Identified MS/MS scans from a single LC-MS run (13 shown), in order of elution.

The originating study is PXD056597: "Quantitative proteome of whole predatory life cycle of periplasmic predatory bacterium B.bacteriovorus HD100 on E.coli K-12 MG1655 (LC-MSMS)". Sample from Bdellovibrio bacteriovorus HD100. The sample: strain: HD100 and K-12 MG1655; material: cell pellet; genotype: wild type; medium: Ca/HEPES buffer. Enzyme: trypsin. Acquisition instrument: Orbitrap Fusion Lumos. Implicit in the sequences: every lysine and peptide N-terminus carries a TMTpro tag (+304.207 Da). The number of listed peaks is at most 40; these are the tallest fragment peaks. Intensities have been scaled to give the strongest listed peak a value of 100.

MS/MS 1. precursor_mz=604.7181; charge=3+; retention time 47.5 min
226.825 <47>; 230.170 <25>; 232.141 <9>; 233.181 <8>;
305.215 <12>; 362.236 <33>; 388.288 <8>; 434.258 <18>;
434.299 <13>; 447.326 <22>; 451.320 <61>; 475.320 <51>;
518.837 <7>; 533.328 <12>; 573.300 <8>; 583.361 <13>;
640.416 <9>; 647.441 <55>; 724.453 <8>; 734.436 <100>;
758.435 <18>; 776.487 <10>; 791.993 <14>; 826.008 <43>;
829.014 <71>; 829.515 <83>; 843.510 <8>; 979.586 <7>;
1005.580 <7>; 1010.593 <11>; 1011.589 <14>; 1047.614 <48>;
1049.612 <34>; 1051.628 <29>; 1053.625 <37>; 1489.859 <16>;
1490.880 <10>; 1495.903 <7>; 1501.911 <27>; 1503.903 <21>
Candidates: {"EVAKEPVK": "99%"}
Annotated peaks: 451.320: y1; 647.441: y3; 776.487: y4; 640.416: y6^2; 434.258: b1; 533.328: b2; 518.837: b4^2; 583.361: b5^2; 434.299: y1-17; 305.215: whole tag

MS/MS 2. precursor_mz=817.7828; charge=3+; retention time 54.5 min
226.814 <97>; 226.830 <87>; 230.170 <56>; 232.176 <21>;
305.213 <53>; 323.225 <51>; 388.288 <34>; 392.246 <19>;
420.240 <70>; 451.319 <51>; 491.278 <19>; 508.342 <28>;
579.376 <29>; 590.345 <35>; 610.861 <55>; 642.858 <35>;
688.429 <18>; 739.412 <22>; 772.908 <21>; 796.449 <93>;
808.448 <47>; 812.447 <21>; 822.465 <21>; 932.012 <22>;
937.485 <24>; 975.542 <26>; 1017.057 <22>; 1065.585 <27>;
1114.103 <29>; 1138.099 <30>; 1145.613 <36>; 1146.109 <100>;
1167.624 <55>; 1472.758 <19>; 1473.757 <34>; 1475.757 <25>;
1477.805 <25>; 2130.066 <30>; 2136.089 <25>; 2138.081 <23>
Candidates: {"DM(ox)GLKDPYVGKGDQ": "90%"}
Annotated peaks: 808.448: y5; 1167.624: y8; 420.240: b1; 642.858: b6^2; 772.908: b8^2; 822.465: b9^2; 392.246: a1; 796.449: parent-64^3; 305.213: whole tag

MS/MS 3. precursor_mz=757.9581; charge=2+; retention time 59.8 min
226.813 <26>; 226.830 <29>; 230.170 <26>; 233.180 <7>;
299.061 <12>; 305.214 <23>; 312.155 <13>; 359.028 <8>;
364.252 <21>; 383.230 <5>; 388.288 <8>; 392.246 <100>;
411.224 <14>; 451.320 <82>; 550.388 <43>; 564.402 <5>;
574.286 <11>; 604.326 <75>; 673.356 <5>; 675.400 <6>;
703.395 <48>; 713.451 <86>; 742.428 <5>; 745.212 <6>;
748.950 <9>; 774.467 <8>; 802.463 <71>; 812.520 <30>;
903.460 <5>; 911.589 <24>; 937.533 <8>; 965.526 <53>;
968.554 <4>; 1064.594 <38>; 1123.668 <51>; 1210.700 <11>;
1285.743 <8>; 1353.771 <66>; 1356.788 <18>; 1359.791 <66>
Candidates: {"SPDVVYVK": "99%"}
Annotated peaks: 451.320: y1; 550.388: y2; 713.451: y3; 812.520: y4; 911.589: y5; 1123.668: y7; 392.246: b1; 604.326: b3; 703.395: b4; 802.463: b5; 965.526: b6; 1064.594: b7; 364.252: a1; 675.400: a4; 774.467: a5; 937.533: a6; 748.950: parent-18^2; 312.155: internal PDV; 411.224: internal PDVV; 574.286: internal PDVVY; 673.356: internal PDVVYV; 305.214: whole tag

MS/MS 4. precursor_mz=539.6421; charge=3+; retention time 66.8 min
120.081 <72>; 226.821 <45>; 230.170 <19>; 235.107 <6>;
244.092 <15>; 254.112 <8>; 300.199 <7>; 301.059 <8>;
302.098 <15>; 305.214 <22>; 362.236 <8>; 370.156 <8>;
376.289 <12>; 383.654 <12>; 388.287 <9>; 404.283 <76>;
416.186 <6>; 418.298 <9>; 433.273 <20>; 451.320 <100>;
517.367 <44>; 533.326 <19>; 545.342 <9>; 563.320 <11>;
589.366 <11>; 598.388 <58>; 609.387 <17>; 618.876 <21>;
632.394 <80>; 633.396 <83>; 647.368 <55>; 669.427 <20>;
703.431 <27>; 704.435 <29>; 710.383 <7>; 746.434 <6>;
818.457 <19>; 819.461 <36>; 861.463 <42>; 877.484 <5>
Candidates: {"LDNVDFASK": "99%"}
Annotated peaks: 451.320: y1; 609.387: y3; 418.298: b1; 533.326: b2; 647.368: b3; 746.434: b4; 861.463: b5; 120.081: Imm-F; 305.214: whole tag
Another precursor seems to contribute: VIDADQAFK, 3+, precursor 538.98. Ions: 517.367: b2; 598.388: y2; 632.394: b3; 669.427: y3; 703.431: b4; 818.457: b5

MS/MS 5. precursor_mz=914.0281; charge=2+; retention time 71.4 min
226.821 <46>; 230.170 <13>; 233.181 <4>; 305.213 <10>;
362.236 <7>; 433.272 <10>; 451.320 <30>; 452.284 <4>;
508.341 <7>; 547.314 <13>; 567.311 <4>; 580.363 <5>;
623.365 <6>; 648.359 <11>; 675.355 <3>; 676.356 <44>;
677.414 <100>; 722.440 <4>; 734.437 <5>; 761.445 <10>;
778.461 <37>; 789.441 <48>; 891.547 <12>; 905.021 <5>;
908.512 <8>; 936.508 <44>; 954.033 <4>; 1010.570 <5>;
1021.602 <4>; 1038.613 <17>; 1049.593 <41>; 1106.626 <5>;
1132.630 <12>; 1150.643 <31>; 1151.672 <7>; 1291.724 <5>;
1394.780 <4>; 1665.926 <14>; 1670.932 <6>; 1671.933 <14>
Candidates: {"GANEIFLTPEK": "99%"}
Annotated peaks: 451.320: y1; 580.363: y2; 677.414: y3; 778.461: y4; 891.547: y5; 1038.613: y6; 1394.780: y9; 362.236: b1; 433.272: b2; 547.314: b3; 676.356: b4; 789.441: b5; 936.508: b6; 1049.593: b7; 1150.643: b8; 1132.630: b8-18; 648.359: a4; 761.445: a5; 908.512: a6; 1021.602: a7; 905.021: parent-18^2; 305.213: whole tag

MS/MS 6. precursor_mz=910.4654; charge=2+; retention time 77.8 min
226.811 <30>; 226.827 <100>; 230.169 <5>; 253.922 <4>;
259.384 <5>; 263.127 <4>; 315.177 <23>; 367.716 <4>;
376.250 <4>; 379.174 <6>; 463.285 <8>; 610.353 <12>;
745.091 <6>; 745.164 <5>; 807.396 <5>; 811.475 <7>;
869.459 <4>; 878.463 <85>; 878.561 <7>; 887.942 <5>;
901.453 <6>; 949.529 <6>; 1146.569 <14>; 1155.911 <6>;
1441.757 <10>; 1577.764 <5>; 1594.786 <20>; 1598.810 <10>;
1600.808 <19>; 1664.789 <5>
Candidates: {"GTFPLEYTLDGM(ox)R": "90%"}
Annotated peaks: 379.174: y3; 463.285: b2; 610.353: b3; 949.529: b6; 1441.757: b10; 315.177: y3-64; 807.396: y7-64; 878.463: parent-64^2; 901.453: parent-18^2

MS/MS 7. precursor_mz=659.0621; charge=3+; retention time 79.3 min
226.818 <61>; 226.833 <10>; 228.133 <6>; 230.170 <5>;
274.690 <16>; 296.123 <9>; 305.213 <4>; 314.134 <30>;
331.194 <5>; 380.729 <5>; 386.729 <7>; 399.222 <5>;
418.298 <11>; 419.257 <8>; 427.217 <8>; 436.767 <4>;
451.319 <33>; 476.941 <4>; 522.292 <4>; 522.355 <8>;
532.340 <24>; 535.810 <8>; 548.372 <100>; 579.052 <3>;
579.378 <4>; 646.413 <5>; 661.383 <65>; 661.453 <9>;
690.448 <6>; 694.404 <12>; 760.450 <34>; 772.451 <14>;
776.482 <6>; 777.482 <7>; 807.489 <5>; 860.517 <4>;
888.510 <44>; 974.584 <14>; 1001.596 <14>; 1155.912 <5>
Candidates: {"NIEVQLPTDLPK": "99%"}
Annotated peaks: 451.319: y1; 548.372: y2; 274.690: y2^2; 661.453: y3; 776.482: y4; 974.584: y6; 419.257: b1; 532.340: b2; 661.383: b3; 760.450: b4; 888.510: b5; 1001.596: b6; 860.517: a5; 228.133: internal VQ; 296.123: internal PTD-18; 314.134: internal PTD; 427.217: internal LPTD; 305.213: whole tag

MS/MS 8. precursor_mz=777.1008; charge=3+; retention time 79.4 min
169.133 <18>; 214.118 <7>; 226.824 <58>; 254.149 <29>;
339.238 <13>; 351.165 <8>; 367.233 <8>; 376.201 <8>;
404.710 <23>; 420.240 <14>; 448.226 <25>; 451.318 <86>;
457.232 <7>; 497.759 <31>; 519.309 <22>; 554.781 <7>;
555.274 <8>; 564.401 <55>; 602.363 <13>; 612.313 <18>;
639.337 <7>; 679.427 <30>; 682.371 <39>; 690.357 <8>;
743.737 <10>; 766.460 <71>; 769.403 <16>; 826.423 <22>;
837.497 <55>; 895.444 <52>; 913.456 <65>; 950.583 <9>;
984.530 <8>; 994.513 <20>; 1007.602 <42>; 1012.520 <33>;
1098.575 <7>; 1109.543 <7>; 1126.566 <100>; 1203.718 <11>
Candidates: {"DVYSGSVNPVGLASDIK": "99%"}
Annotated peaks: 451.318: y1; 564.401: y2; 679.427: y3; 766.460: y4; 837.497: y5; 950.583: y6; 1007.602: y7; 1203.718: y9; 602.363: y9^2; 420.240: b1; 519.309: b2; 682.371: b3; 769.403: b4; 826.423: b5; 913.456: b6; 1012.520: b7; 1126.566: b8; 895.444: b6-18; 994.513: b7-18; 1109.543: b8-17; 984.530: a7; 1098.575: a8; 214.118: internal VN; 254.149: internal PVG; 367.233: internal PVGL

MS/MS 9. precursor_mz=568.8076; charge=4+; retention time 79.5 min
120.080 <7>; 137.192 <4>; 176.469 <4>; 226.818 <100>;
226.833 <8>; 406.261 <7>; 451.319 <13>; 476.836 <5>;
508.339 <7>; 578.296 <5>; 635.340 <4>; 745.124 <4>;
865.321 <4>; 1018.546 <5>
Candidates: {"TPTDVEAHLFSFDGK": "90%"}
Annotated peaks: 451.319: y1; 508.339: y2; 406.261: b1; 1018.546: b7; 578.296: b8^2; 120.080: Imm-F

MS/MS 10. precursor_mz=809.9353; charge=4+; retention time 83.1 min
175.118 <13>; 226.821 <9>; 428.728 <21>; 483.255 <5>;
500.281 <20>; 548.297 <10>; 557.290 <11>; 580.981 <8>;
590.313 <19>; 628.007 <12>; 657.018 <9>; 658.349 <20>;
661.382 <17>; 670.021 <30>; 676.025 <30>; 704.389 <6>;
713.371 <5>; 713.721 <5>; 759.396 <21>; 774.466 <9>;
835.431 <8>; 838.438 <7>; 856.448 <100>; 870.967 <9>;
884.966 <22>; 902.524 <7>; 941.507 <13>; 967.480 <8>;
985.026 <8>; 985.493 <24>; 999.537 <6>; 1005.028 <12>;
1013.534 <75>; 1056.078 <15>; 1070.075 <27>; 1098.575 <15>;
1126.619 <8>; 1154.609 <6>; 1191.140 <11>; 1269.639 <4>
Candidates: {"GEGILQHDDRPFVISGILEPTGTPLDR": "99%"}
Annotated peaks: 175.118: y1; 500.281: y4; 658.349: y6; 759.396: y7; 856.448: y8; 428.728: y8^2; 985.493: y9; 1098.575: y10; 548.297: b3; 661.382: b4; 774.466: b5; 902.524: b6; 1154.609: b8; 1269.639: b9; 713.371: b10^2; 835.431: b12^2; 557.290: b12^3; 884.966: b13^2; 590.313: b13^3; 941.507: b14^2; 628.007: b14^3; 985.026: b15^2; 657.018: b15^3; 1013.534: b16^2; 676.025: b16^3; 1070.075: b17^2; 713.721: b17^3; 1126.619: b18^2; 1191.140: b19^2; 483.255: y4-17; 838.438: y8-18; 967.480: y9-18; 1005.028: b16-17^2

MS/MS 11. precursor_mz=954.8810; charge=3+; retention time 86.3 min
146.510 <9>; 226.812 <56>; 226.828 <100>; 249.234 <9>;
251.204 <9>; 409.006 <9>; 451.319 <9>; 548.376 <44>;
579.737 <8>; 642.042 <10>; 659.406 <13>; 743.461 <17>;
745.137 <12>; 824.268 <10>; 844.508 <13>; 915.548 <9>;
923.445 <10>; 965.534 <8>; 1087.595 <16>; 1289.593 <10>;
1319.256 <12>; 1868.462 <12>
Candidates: {"EIPVTAGDLDVTILSTGTVQPK": "90%"}
Annotated peaks: 451.319: y1; 548.376: y2; 743.461: b4; 844.508: b5; 915.548: b6; 1087.595: b8; 659.406: y3-17; 965.534: y16-18^2

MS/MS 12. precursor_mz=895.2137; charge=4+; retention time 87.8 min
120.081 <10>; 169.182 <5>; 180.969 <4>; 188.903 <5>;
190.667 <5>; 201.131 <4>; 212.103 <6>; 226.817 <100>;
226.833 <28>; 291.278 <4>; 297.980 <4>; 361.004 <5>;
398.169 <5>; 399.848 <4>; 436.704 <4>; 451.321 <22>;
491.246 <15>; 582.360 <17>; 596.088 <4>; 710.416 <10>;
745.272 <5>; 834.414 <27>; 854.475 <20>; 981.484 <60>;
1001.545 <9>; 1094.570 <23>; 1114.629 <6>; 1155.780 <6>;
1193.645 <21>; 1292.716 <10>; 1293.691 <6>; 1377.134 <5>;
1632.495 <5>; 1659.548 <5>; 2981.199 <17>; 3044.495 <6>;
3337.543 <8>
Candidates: {"EIDDGFLVVPNADGSITSSQNLFGSQMK": "90%"}
Annotated peaks: 451.321: y1; 582.360: y2; 710.416: y3; 854.475: y5; 1001.545: y6; 1114.629: y7; 834.414: b5; 981.484: b6; 1094.570: b7; 1193.645: b8; 1292.716: b9; 212.103: internal PN; 398.169: internal PNAD; 120.081: Imm-F

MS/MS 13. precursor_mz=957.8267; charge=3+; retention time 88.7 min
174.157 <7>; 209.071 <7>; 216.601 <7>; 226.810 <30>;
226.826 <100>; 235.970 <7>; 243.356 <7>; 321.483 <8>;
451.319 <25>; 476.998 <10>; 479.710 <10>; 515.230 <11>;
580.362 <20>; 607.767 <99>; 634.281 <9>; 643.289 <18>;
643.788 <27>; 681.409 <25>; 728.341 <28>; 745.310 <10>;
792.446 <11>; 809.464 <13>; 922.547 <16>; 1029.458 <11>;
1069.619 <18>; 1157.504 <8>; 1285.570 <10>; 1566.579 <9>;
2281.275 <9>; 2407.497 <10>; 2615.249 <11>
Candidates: {"M(ox)EFDDAQGALGAYLFLQTEK": "90%"}
Annotated peaks: 451.319: y1; 580.362: y2; 681.409: y3; 809.464: y4; 922.547: y5; 1069.619: y6; 1029.458: b6; 1157.504: b7; 1285.570: b9; 792.446: y4-17